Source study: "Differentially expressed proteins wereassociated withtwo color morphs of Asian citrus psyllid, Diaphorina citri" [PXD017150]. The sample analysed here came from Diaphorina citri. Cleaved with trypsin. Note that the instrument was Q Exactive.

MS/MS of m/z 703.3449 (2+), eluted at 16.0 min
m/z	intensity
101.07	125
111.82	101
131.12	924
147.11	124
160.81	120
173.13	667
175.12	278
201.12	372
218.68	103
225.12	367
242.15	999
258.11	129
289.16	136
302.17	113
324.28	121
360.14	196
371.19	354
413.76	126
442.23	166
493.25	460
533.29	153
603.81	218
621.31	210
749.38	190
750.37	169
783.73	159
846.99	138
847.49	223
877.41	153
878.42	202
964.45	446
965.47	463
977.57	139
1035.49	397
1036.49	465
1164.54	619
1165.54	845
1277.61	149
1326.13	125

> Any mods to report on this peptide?
No reportable modification.

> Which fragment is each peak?
y1 +R at 175.12; y2 +N at 289.16; y4 +GF at 493.25; y5 +Q at 621.31; y6 +Q at 749.38; y7 +Q at 877.41; y8 +S at 964.45; y9 +A at 1035.49; y10 +E at 1164.54; b2 +LQ at 242.15; b3 +E at 371.19; b4 +A at 442.23; b2-NH3 at 225.12; internal-QE at 258.11; imm(Q) at 101.07; y9 M+1 at 1036.49; y10 M+1 at 1165.54

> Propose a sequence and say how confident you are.
LQEASQQQGFNR
Reliability: confident, 99%
Other contenders: none close

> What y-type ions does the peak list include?
y1, y2, y4, y5, y6, y7, y8, y9 and y10.

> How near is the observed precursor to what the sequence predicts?
Using the theoretical m/z of 703.3446, one obtains an error of +0.5 ppm.